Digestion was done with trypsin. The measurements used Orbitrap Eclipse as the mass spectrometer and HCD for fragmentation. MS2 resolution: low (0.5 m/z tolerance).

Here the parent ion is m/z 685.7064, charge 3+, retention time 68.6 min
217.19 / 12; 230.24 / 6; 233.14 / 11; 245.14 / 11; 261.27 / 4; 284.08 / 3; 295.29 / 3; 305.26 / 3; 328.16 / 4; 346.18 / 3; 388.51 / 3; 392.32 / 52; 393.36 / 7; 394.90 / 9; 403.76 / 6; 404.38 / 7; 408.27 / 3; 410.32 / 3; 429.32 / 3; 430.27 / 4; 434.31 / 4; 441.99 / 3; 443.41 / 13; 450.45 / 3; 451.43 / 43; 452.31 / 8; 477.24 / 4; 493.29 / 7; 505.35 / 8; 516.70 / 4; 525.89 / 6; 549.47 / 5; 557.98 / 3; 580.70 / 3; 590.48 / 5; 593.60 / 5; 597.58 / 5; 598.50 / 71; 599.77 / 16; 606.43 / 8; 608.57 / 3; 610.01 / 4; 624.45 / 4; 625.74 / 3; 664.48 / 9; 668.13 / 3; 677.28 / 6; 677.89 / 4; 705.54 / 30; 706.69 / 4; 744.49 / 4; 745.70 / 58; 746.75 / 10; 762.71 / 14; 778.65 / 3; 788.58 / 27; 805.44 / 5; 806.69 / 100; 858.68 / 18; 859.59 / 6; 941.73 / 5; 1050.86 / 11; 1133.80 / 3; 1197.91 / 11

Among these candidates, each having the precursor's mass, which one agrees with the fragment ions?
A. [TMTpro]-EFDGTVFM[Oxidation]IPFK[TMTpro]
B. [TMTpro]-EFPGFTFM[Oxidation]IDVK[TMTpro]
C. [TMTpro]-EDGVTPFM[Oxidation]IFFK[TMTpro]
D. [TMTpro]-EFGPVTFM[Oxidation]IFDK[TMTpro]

The peptide is [TMTpro]-EDGVTPFM[Oxidation]IFFK[TMTpro] (C). In terms of matched b and y ions, the counts are 4 for A, 4 for B, 13 for C and 3 for D.

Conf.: 99%
Explained peaks: 434.31 (b1), 443.41 (b6-H2O++), 451.43 (y1), 452.31 (y1 13C), 525.89 (b7++), 549.47 (b2), 590.48 (b8-H2O++), 598.50 (y2), 599.77 (b8++), 606.43 (b3), 625.74 (y7++), 705.54 (b4), 706.69 (b4 13C), 745.70 (y3), 746.75 (y3 13C), 788.58 (b5-H2O), 806.69 (b5), 858.68 (y4), 859.59 (y4 13C), 1050.86 (b7), 1197.91 (b8)